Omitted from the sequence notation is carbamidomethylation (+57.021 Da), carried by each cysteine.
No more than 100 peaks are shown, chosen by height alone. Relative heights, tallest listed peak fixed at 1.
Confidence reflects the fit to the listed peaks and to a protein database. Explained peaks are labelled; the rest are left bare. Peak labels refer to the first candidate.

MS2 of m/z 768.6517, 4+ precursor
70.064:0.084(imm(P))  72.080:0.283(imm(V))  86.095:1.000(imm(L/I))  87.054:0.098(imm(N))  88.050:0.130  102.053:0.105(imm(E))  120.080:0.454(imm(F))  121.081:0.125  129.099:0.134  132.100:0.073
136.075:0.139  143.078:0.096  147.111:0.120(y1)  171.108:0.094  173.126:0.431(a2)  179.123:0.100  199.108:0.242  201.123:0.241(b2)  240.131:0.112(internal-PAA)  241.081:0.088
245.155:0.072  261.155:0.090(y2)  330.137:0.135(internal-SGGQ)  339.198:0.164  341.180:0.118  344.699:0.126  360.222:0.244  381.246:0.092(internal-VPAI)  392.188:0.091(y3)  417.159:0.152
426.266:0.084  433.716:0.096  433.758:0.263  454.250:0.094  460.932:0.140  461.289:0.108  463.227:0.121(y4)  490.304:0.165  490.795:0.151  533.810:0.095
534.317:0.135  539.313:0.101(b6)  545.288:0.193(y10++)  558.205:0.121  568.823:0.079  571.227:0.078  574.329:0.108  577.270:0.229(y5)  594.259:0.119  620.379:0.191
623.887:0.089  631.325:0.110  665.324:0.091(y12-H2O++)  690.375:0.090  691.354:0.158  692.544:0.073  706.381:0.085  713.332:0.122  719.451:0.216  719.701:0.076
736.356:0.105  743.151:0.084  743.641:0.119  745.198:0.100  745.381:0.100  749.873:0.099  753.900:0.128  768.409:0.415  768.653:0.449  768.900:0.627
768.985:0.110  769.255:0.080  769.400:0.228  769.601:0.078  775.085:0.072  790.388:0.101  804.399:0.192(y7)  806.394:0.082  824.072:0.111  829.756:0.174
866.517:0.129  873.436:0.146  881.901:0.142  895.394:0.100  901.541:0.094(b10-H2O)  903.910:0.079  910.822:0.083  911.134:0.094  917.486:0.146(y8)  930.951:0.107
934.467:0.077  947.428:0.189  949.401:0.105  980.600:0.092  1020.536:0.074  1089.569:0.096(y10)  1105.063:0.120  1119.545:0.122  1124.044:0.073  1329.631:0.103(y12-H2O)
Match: TVPAAVPAIVFLSGGQSEEEATLNLNAMNK [probable]
Modified residues: none
Calculated mass: 3070.5645 Da
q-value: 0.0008
Source protein: Fructose-bisphosphate aldolase (L484_013807, W9R450)
Location: 254-283

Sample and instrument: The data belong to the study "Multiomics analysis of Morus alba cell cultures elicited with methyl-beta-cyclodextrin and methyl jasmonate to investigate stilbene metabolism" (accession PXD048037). Sample: Morus alba. Sample conditions: material: suspension culture cells; extract: total protein, phenol extraction, tryptic digest; treatment: control (unelicited); time: 24 h. The peptides result from digestion with trypsin. The peptide ions were fragmented by CID; the mass spectrometer was 6550 iFunnel Q-TOF LC/MS.